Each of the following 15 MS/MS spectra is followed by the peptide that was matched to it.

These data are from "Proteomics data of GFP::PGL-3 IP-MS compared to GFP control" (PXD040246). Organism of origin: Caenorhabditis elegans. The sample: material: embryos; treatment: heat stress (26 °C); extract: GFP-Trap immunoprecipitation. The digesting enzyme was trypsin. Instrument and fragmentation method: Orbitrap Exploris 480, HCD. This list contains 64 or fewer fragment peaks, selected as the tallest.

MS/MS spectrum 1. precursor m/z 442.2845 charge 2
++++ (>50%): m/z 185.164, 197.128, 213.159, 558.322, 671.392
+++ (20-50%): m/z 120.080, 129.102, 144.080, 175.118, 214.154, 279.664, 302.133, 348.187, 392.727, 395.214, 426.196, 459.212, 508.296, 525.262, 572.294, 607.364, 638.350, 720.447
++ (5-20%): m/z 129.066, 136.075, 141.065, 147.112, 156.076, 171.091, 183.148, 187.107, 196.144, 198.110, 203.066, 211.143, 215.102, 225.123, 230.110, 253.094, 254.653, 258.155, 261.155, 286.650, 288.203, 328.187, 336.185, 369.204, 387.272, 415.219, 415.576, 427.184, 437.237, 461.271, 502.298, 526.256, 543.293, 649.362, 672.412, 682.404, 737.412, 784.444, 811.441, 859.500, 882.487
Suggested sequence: LVLPISNK [99%]
Theoretical neutral mass: 882.5539 Da; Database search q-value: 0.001
Ions assigned:
mz,ion
147.112,y1
261.155,y2
348.187,y3
461.271,y4
558.322,y5
279.664,y5++
213.159,b2
129.102,y1-H2O
185.164,a2

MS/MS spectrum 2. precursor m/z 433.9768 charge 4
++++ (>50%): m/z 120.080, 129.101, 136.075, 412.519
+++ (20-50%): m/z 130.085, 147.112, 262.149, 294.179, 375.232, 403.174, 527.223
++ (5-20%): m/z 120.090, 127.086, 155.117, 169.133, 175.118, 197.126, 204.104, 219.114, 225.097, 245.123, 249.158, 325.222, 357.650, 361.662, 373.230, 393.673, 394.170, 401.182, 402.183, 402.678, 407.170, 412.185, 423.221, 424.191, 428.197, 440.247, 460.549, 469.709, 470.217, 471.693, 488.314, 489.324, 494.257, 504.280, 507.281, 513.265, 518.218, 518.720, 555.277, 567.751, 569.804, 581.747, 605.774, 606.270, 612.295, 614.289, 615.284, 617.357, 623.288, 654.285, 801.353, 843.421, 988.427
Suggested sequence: KPVDDGNFDKEIISR [99%]
Theoretical neutral mass: 1731.8792 Da; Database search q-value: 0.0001
Ions assigned:
mz,ion
175.118,y1
262.149,y2
375.232,y3
488.314,y4
617.357,y5
373.230,y6++
249.158,y6+++
504.280,y8++
325.222,b3
440.247,b4
555.277,b5
612.295,b6
988.427,b9
623.288,b11++
245.123,y2-NH3
423.221,b4-NH3
428.197,b8-H2O++
614.289,b11-H2O++
120.080,imm(F)

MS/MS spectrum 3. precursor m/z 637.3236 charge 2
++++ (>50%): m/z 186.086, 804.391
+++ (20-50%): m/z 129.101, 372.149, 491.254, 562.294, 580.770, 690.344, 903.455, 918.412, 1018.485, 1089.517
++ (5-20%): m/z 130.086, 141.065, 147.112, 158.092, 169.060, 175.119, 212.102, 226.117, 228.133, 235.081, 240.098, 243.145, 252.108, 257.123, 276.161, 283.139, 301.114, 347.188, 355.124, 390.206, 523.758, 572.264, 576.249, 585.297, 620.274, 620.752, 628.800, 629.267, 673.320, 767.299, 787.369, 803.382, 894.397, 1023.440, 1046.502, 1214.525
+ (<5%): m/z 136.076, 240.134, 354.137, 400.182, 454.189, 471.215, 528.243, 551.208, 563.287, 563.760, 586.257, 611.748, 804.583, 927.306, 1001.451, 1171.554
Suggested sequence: INKDNINDAEK [99%]
Theoretical neutral mass: 1272.6310 Da; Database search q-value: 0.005
Ions assigned:
mz,ion
147.112,y1
276.161,y2
347.188,y3
576.249,y5
803.382,y7
918.412,y8
1046.502,y9
523.758,y9++
580.770,y10++
228.133,b2
585.297,b5
129.101,y1-H2O
130.086,y1-NH3
572.264,y10-NH3++
628.800,precursor-NH3++

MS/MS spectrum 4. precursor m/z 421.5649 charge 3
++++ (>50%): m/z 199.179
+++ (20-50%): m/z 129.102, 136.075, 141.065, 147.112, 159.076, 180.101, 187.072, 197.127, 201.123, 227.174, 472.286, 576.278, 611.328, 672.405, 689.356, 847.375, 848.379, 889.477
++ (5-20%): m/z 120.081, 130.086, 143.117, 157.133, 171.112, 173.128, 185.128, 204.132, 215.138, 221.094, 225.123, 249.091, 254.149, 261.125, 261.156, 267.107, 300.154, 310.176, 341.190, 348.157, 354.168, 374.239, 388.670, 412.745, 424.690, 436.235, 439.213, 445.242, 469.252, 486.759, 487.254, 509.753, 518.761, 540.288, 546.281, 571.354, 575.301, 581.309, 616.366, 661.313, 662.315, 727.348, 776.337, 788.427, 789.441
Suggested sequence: LIM(+15.99)TVLHEYK [99%]
Theoretical neutral mass: 1261.6740 Da; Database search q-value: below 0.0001
Ions assigned:
mz,ion
147.112,y1
310.176,y2
439.213,y3
576.278,y4
689.356,y5
788.427,y6
889.477,y7
445.242,y7++
518.761,y8++
575.301,y9++
227.174,b2
412.745,b7++
129.102,y1-H2O
130.086,y1-NH3
436.235,y7-H2O++
486.759,y8-CH4SO++
509.753,y8-H2O++
199.179,a2
348.157,M(+15.99)TV internal
136.075,imm(Y)

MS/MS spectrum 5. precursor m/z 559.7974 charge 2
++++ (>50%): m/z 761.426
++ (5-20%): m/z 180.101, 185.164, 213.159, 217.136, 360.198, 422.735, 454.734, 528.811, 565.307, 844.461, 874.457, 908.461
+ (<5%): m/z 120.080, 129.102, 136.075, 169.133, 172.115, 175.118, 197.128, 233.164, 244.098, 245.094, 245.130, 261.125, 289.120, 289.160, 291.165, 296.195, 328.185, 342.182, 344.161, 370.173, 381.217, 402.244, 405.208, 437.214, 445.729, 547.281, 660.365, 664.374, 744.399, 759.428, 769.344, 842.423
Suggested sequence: MIDVLAANSGK [90%]
Theoretical neutral mass: 1117.5801 Da; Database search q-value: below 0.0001
Ions assigned:
mz,ion
291.165,y3
405.208,y4
547.281,y6
660.365,y7
759.428,y8
874.457,y9
245.130,b2
129.102,y1-H2O
217.136,a2

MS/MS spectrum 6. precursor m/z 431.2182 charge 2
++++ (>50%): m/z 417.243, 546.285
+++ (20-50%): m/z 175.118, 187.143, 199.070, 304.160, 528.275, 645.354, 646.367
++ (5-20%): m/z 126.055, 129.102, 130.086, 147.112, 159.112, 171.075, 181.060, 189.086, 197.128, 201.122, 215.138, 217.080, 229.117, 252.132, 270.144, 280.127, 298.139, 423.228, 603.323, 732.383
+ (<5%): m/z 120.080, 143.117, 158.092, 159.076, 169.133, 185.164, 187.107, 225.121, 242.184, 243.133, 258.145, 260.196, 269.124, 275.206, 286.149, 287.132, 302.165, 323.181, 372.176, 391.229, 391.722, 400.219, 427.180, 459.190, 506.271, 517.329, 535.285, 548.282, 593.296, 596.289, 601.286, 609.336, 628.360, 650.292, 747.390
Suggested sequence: ESVELER [99%]
Theoretical neutral mass: 860.4240 Da; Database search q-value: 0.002
Ions assigned:
mz,ion
175.118,y1
304.160,y2
417.243,y3
546.285,y4
645.354,y5
323.181,y5++
732.383,y6
217.080,b2
158.092,y1-NH3
286.149,y2-H2O
287.132,y2-NH3
400.219,y3-NH3
528.275,y4-H2O
199.070,b2-H2O
298.139,b3-H2O
427.180,b4-H2O
189.086,a2
159.112,SV-CO internal
187.107,SV internal
201.122,VE-CO internal
215.138,EL-CO internal
225.121,EL-H2O internal
229.117,VE internal
243.133,EL internal
372.176,ELE internal

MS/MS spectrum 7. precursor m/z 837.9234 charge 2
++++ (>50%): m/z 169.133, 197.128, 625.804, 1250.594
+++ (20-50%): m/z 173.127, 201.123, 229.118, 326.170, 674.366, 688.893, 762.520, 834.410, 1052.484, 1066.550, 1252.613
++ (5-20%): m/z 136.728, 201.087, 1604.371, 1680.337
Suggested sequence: DIPVPTFAC(+57.02)PDLTTK [90%]
Theoretical neutral mass: 1673.8335 Da; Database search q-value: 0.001
Ions assigned:
mz,ion
674.366,y6
834.410,y7
1250.594,y11
625.804,y11++
229.118,b2
326.170,b3
201.123,a2
169.133,PV-CO internal
197.128,PV internal

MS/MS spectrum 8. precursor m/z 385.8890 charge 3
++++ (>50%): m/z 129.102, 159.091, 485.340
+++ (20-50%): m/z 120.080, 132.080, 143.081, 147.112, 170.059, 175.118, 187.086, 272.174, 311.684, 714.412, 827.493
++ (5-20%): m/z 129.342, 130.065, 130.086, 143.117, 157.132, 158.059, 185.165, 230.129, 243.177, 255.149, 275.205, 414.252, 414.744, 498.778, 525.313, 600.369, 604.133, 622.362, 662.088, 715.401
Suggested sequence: AAWLNDPLKK [99%]
Theoretical neutral mass: 1154.6448 Da; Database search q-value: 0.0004
Ions assigned:
mz,ion
147.112,y1
275.205,y2
485.340,y4
243.177,y4++
600.369,y5
714.412,y6
827.493,y7
414.252,y7++
143.081,b2
129.102,y1-H2O
130.086,y1-NH3
498.778,y8-NH3++
159.091,imm(W)

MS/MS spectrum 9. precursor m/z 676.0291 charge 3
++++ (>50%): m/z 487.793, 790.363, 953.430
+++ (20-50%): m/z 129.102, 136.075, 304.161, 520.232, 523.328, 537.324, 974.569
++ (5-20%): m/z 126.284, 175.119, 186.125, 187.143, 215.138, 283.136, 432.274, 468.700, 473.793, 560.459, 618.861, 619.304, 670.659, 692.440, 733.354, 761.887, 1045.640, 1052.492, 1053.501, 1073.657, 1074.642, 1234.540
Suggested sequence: KIIHTVGPQVYGNVTDER [99%]
Theoretical neutral mass: 2025.0643 Da; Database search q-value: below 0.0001
Ions assigned:
mz,ion
175.119,y1
304.161,y2
520.232,y4
619.304,y5
733.354,y6
790.363,y7
953.430,y8
1052.492,y9
692.440,b6
974.569,b9
487.793,b9++
1073.657,b10
537.324,b10++
618.861,b11++
468.700,y8-NH3++
136.075,imm(Y)
1053.501,y9 iso1

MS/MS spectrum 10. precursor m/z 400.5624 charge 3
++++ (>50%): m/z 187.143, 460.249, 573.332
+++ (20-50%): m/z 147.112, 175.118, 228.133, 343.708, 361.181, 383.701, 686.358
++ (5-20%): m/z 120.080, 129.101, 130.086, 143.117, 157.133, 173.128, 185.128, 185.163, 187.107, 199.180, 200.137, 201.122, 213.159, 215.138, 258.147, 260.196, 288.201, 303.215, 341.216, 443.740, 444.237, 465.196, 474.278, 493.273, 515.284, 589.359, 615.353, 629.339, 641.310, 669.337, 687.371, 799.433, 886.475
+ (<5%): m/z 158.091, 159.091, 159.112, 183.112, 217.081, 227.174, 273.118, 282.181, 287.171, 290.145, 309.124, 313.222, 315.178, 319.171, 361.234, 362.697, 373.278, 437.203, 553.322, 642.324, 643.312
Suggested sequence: TIVSIGNPDRK [99%]
Theoretical neutral mass: 1198.6670 Da; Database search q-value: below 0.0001
Ions assigned:
mz,ion
147.112,y1
303.215,y2
515.284,y4
258.147,y4++
629.339,y5
315.178,y5++
686.358,y6
799.433,y7
886.475,y8
443.740,y8++
493.273,y9++
215.138,b2
129.101,y1-H2O
130.086,y1-NH3
669.337,y6-NH3
187.143,a2
444.237,y8++ iso1

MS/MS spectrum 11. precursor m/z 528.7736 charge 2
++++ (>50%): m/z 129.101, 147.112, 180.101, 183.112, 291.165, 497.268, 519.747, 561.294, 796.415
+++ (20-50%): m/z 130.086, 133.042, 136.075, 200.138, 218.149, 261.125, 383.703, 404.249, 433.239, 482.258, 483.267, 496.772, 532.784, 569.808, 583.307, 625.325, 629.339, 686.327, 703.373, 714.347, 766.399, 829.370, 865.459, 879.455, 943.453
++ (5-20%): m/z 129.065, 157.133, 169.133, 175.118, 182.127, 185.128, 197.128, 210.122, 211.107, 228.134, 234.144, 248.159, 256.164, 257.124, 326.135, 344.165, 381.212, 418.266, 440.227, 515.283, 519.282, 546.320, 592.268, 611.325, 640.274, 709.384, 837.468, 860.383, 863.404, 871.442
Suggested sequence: IM(+15.99)SYQGLTK [99%]
Theoretical neutral mass: 1055.5321 Da; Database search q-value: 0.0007
Ions assigned:
mz,ion
147.112,y1
248.159,y2
418.266,y4
546.320,y5
709.384,y6
796.415,y7
943.453,y8
261.125,b2
129.101,y1-H2O
130.086,y1-NH3
879.455,y8-CH4SO
197.128,b2-CH4SO
496.772,precursor-CH4SO++
136.075,imm(Y)

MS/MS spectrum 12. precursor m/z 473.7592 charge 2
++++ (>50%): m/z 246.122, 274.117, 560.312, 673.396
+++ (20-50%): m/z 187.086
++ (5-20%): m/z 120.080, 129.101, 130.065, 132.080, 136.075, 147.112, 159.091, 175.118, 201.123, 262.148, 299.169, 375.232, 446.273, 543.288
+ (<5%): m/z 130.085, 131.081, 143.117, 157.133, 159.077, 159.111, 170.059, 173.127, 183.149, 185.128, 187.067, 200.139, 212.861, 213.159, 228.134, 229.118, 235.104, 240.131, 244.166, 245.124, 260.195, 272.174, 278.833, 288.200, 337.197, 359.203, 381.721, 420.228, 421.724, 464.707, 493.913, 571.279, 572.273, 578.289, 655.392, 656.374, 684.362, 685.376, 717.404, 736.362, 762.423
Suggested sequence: SWINAISR [99%]
Theoretical neutral mass: 945.5032 Da; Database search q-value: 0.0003
Ions assigned:
mz,ion
175.118,y1
262.148,y2
375.232,y3
446.273,y4
560.312,y5
673.396,y6
337.197,y6++
274.117,b2
572.273,b5
685.376,b6
245.124,y2-NH3
543.288,y5-NH3
655.392,y6-H2O
656.374,y6-NH3
421.724,y7-NH3++
246.122,a2
359.203,a3
157.133,AI-CO internal
173.127,IS-CO internal
185.128,AI internal
200.139,IN-CO internal
201.123,IS internal
228.134,IN internal
299.169,INA internal
159.091,imm(W)

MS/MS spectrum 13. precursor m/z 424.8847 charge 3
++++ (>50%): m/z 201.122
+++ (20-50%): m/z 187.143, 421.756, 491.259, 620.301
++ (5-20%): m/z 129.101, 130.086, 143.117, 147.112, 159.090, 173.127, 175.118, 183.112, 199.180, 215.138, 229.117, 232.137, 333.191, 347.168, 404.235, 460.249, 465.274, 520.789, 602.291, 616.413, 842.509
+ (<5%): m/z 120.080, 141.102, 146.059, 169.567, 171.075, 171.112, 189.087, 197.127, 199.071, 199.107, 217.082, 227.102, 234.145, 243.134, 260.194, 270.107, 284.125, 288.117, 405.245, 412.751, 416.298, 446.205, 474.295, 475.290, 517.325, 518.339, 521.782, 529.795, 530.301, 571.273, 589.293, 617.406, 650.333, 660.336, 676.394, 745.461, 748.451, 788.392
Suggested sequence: IIEEGAAELDGR [90%]
Theoretical neutral mass: 1271.6357 Da; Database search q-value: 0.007
Ions assigned:
mz,ion
175.118,y1
232.137,y2
347.168,y3
460.249,y4
589.293,y5
660.336,y6
788.392,y8
571.273,y5-H2O
199.180,a2

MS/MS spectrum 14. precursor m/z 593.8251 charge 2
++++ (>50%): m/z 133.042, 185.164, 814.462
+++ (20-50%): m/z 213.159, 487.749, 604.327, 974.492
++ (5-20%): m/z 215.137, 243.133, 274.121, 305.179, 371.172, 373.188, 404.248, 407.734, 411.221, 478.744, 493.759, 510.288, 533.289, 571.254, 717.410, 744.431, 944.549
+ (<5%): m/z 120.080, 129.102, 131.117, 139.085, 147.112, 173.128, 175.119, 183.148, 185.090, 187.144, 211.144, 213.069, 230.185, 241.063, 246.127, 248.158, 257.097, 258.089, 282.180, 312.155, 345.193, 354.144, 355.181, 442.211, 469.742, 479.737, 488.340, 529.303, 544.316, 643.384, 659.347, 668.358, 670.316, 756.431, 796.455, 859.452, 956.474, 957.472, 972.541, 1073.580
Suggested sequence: VIC(+57.02)PIAEVGTK [90%]
Theoretical neutral mass: 1185.6427 Da; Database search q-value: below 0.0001
Ions assigned:
mz,ion
147.112,y1
248.158,y2
305.179,y3
404.248,y4
533.289,y5
604.327,y6
717.410,y7
814.462,y8
407.734,y8++
974.492,y9
487.749,y9++
213.159,b2
373.188,b3
129.102,y1-H2O
796.455,y8-H2O
956.474,y9-H2O
957.472,y9-NH3
478.744,y9-H2O++
355.181,b3-H2O
185.164,a2
345.193,a3
183.148,PI-CO internal
211.144,PI internal
246.127,IC(+57.02)-CO internal
258.089,C(+57.02)P internal
274.121,IC(+57.02) internal
282.180,PIA internal
371.172,IC(+57.02)P internal
411.221,PIAE internal
442.211,C(+57.02)PIA internal
510.288,PIAEV internal
133.042,imm(C(cam))

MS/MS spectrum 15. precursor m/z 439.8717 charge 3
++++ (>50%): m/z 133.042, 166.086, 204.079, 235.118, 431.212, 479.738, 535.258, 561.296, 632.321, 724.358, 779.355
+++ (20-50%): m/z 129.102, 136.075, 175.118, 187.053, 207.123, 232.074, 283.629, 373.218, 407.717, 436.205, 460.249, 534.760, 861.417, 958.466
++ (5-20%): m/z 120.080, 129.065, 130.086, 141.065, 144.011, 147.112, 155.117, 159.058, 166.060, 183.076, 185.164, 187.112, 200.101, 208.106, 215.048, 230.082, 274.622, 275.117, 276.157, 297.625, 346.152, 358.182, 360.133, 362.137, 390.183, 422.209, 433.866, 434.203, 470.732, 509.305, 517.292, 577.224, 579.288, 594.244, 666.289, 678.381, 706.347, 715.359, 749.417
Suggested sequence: C(+57.02)AQPHYTSPTR [99%]
Theoretical neutral mass: 1316.5932 Da; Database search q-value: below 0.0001
Ions assigned:
mz,ion
175.118,y1
373.218,y3
187.112,y3++
460.249,y4
561.296,y5
724.358,y6
861.417,y7
431.212,y7++
958.466,y8
479.738,y8++
579.288,y10++
232.074,b2
360.133,b3
594.244,b5
297.625,b5++
706.347,y6-H2O
422.209,y7-H2O++
470.732,y8-H2O++
534.760,y9-H2O++
535.258,y9-NH3++
133.042,a1
204.079,a2
433.866,precursor-H2O+++
200.101,AQ internal
207.123,PH-CO internal
235.118,PH internal
136.075,imm(Y)
434.203,precursor-H2O+++ iso1